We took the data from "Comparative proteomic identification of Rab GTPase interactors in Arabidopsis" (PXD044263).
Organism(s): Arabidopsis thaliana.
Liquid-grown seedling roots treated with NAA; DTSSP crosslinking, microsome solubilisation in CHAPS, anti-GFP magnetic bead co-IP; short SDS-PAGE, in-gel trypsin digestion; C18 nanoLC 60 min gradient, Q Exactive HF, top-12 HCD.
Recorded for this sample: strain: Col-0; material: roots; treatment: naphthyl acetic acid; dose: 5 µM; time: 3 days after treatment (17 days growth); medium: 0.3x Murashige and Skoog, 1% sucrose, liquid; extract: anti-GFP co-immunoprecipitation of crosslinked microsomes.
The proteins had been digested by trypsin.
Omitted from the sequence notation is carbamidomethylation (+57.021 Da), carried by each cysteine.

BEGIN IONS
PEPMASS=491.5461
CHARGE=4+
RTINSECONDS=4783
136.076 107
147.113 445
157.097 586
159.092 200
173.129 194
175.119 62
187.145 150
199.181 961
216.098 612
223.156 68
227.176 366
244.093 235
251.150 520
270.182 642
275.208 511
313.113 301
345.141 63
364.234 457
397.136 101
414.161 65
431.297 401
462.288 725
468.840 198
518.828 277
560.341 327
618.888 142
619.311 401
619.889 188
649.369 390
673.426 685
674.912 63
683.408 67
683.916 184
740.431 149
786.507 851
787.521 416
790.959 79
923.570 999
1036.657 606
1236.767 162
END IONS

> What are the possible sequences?
GVLLTNESIIHLLEGVKK, probability 99%

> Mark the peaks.
y1 147.113
b2 157.097
int LL-CO 199.181
int TN 216.098
int IH-CO 223.156
int LL 227.176
int NE 244.093
int IH 251.150
b3 270.182
y2 275.208
int TNE 345.141
int IIH 364.234
y4 431.297
y8^2 462.288
y9^2 518.828
y5 560.341
y11^2 618.888
y6 673.426
y12^2 683.408
y13^2 740.431
y7 786.507
y14^2 790.959
y8 923.570
y9 1036.657
y11 1236.767

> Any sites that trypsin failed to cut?
1, C-terminal to K17.

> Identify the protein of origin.
Long chain acyl-CoA synthetase 3 (LACS3, Q9C7W4), residues 240 to 257 (not unique: other genes encoding it, 3).